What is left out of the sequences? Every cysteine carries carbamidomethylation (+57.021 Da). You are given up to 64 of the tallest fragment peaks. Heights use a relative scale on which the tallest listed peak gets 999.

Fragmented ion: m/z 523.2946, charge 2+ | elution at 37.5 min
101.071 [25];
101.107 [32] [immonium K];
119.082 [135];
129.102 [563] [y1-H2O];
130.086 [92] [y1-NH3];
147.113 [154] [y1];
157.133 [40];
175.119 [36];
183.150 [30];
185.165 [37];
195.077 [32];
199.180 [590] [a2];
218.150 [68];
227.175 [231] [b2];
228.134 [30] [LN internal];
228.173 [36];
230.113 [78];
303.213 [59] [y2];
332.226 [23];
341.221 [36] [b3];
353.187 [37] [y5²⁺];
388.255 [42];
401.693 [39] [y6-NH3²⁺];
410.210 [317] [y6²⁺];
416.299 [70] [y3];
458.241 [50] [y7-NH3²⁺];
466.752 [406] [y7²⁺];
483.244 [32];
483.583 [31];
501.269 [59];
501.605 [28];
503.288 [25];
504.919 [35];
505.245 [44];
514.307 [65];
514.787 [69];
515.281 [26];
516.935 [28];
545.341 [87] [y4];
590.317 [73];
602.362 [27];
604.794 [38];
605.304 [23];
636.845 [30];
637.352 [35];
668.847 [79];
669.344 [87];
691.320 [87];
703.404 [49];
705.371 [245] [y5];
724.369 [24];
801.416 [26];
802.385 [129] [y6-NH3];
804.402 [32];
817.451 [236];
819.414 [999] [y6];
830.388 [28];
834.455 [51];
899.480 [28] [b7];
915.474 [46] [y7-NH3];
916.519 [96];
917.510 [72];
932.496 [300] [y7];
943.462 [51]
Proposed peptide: ILNCEIRK
Confidence in the match: very strong, 99%
Formula: C44H80N14O13S
Measured neutral mass: 1044.575 Da
Stretches of unproven order: none

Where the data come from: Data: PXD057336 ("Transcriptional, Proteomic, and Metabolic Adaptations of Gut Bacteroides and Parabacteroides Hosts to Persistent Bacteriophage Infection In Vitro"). The peptides come from proteins digested with trypsin. Mass spectrometer: Orbitrap Exploris 480. Fragmentation method: HCD.